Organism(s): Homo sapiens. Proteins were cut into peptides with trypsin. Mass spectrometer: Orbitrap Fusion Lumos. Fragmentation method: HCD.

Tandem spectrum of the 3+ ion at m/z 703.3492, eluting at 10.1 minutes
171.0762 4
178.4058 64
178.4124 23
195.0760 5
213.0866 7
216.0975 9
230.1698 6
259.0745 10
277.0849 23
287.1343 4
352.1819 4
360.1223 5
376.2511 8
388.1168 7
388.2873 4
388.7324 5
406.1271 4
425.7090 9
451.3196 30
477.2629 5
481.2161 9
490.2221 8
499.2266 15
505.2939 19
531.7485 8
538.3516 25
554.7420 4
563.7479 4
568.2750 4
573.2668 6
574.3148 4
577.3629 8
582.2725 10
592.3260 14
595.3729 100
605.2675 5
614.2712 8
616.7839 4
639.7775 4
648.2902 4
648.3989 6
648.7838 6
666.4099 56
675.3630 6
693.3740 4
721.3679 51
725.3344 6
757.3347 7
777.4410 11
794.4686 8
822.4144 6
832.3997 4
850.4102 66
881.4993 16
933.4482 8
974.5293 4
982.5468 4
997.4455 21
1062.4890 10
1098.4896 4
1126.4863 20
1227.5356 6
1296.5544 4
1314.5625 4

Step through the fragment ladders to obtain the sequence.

Given a precursor m/z of 703.3492 and a charge of 3+, the neutral mass equals 2107.026 Da.

Series: y; read from: C-terminus; start: water plus a proton (19.018):
y1 451.3196: +432.3018 = K(+304.21)
y2 538.3516: +87.0320 = S
y3 595.3729: +57.0213 = G
y4 666.4099: +71.0370 = A
y5 794.4686: +128.0587 = Q
y6 881.4993: +87.0307 = S
y7 982.5468: +101.0475 = T
Intact peptide (MH+) less the final y ion: 1125.49 = residues left unassigned

b ladder, starting at 1.007 for a proton, read from the N-terminus:
b1 376.2511: +375.2438 = A with the terminal +304.21
b2 505.2939: +129.0428 = E
b3 592.3260: +87.0321 = S
b4 721.3679: +129.0419 = E
b5 850.4102: +129.0423 = E
b6 997.4455: +147.0353 = M(+15.99)
b7 1126.4863: +129.0408 = E
b8 1227.5356: +101.0493 = T
b9 1314.5625: +87.0269 = S

Peptide: [TMTpro]-AESEEM[Oxidation]ETSQAGSK[TMTpro] | calculated mass: 2107.024 Da.

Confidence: 99%
Interpreted peaks:
595.3729: y3
850.4102: b5
666.4099: y4
721.3679: b4
451.3196: y1
538.3516: y2
277.0849: int(EM[Oxidation])
997.4455: b6
1126.4863: b7
505.2939: b2
881.4993: y6
592.3260: b3
777.4410: y5-NH3
259.0745: int(EM[Oxidation]-H2O)
1062.4890: b7-CH4SO
216.0975: int(SQ)
794.4686: y5
933.4482: b6-CH4SO
376.2511: b1
577.3629: y3-H2O
388.1168: int(EEM[Oxidation]-H2O)
1227.5356: b8
822.4144: a5
648.3989: y4-H2O
388.7324: y5-H2O 2+
574.3148: b3-H2O
1098.4896: a7
406.1271: int(EEM[Oxidation])
1296.5544: b9-H2O
693.3740: a4
982.5468: y7
832.3997: b5-H2O
287.1343: int(SQA)
1314.5625: b9